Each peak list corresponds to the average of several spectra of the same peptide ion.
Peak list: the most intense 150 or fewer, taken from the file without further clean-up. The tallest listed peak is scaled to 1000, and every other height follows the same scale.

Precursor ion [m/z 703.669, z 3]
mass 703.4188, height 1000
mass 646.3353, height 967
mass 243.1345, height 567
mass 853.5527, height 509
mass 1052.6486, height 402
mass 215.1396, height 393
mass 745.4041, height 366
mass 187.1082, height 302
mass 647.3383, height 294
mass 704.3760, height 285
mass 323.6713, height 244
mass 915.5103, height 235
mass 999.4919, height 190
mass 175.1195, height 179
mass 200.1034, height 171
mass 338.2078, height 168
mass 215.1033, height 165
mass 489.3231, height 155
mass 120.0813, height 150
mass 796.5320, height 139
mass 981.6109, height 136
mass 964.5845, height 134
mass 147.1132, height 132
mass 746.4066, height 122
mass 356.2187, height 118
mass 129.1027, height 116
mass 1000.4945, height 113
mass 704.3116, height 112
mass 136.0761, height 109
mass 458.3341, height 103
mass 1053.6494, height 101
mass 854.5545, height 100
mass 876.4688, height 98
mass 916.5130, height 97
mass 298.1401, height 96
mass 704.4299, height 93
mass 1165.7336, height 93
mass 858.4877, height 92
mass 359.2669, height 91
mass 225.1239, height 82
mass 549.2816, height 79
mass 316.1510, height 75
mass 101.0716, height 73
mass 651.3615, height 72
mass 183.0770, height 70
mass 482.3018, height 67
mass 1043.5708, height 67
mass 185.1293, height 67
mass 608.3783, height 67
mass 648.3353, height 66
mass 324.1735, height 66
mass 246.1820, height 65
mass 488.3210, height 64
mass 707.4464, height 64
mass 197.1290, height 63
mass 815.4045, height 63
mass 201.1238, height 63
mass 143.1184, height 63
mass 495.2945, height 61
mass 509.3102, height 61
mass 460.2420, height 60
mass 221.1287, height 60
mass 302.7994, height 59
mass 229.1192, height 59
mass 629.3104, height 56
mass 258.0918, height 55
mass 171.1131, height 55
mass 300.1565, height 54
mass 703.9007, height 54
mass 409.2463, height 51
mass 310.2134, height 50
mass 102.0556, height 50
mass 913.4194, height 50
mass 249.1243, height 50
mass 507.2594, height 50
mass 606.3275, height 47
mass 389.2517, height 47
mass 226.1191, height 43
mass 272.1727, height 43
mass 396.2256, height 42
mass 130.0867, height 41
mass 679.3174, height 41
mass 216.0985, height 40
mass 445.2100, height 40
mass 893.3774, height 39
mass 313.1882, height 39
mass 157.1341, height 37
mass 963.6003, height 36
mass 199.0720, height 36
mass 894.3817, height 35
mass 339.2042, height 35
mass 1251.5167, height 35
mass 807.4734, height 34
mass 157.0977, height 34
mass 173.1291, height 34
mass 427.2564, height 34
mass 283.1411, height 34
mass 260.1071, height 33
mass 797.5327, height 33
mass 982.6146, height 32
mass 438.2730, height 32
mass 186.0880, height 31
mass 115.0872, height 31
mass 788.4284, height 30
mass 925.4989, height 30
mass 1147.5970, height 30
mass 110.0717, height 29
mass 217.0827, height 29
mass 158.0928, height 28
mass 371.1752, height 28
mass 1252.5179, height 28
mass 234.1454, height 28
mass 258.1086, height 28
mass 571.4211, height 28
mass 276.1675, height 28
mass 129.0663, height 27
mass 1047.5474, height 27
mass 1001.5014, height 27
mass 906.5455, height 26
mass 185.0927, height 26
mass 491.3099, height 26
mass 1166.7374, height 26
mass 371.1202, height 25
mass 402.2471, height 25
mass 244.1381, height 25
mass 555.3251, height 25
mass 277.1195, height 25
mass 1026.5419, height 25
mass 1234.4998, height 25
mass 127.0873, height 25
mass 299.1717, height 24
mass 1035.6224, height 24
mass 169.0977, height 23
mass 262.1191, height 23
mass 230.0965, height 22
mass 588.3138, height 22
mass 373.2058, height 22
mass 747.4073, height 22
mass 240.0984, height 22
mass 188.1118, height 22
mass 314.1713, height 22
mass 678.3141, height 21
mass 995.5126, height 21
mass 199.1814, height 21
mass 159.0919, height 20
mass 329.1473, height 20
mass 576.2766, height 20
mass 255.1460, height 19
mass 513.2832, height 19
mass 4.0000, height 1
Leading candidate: DVTFNTGDSEQGIVPC[Carbamidomethyl]LTR 99%
Elemental formula: C88H141N25O33S
Calculated monoisotopic mass: 2107.9844 Da
Explained intensity: 32%
Protein: Outer membrane usher protein FimD (fimD, P30130)
Organism: Escherichia coli
Residues the ladder does not order: D1-V2, F4-T6, G7-E10
What each peak is: 101.0716 [imm Q]; 102.0556 [imm E]; 120.0813 [imm F]; 158.0928 [y1-NH3]; 175.1195 [y1]; 187.1082 [a2]; 188.1118 [a2 M+1]; 215.1033 [b2]; 276.1675 [y2]; 298.1401 [b3-H2O]; 299.1717 [QGI internal]; 310.2134 [IVP internal]; 316.1510 [b3]; 323.6713 [y5++]; 324.1735 [y5++ M+1]; 371.1752 [PC[Carbamidomethyl]L internal]; 373.2058 [y6++]; 389.2517 [y3]; 445.2100 [b4-H2O]; 513.2832 [y9-H2O++]; 549.2816 [y4]; 629.3104 [y5-NH3]; 646.3353 [y5]; 647.3383 [y5 M+1]; 648.3353 [y5 M+2]; 678.3141 [b6]; 745.4041 [y6]; 746.4066 [y6 M+1]; 747.4073 [y6 M+2]; 858.4877 [y7]; 915.5103 [y8]; 916.5130 [y8 M+1]; 1026.5419 [y9-NH3]; 1043.5708 [y9]; 1234.4998 [b12-NH3]; 1251.5167 [b12]; 1252.5179 [b12 M+1]

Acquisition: This one is from Escherichia coli. Fragmented using HCD.